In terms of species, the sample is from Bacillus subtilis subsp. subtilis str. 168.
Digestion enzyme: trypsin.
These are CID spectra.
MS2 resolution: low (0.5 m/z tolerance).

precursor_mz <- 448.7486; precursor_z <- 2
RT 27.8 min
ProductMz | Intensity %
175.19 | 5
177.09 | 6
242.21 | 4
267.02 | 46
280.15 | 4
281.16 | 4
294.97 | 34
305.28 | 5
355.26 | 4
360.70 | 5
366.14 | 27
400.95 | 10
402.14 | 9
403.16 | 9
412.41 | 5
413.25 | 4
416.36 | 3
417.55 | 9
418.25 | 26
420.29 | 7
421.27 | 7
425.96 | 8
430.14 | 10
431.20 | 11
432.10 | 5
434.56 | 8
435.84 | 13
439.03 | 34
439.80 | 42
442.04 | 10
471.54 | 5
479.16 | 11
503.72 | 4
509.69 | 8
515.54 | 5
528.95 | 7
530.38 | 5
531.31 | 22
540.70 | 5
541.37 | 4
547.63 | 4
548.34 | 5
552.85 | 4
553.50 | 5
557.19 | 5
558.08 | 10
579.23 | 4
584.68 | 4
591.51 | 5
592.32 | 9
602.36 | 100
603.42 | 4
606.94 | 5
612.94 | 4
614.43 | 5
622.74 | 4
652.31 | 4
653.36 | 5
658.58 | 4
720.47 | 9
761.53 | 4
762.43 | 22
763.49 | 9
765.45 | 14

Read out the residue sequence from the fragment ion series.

Since the precursor at m/z 448.7486 has charge 2+, its neutral mass is 895.483 Da.

From a start of water plus a proton (19.018), the y ions read from the C-terminal end:
y2 177.09: +158.07 = possibly A + S, or G + T (order not shown)
y3 305.28: +128.19 = K/Q
y4 418.25: +112.97 = L/I
y5 531.31: +113.06 = L/I
y6 602.36: +71.05 = A
y7 765.45: +163.09 = Y
From the last y ion to the whole peptide (MH+): 131.04 = M

In the b series, reading runs from the N-terminus and begins at a proton (1.007):
b2 294.97: +293.96 = possibly F + F, or F + M(+15.99), or M + Y, or M(+15.99) + M(+15.99) (order not shown)
b3 366.14: +71.17 = A
b4 479.16: +113.02 = L/I
b5 592.32: +113.16 = L/I
b6 720.47: +128.15 = K/Q
Taking water and the last b ion from MH+ leaves 158.01 = possibly A + S, or G + T (order not shown)

These singly charged ions give only part of the sequence: MYALL(K/Q){158.07}. Any L could be I.

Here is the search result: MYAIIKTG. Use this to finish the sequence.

158.07 Da is TG, whose residues add up to 158.069.
Calculated mass 895.484 Da; observed 895.483 Da.

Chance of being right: 99%
Annotation:
| m/z | ion |
|---|---|
| 602.36 | y6+ |
| 267.02 | a2+ |
| 439.80 | precursor-H2O++ |
| 294.97 | b2+ |
| 366.14 | b3+ |
| 418.25 | y4+ |
| 531.31 | y5+ |
| 765.45 | y7+ |
| 479.16 | b4+ |
| 592.32 | b5+ |
| 720.47 | b6+ |
| 177.09 | y2+ |
| 305.28 | y3+ |
| 603.42 | y6+ iso1 |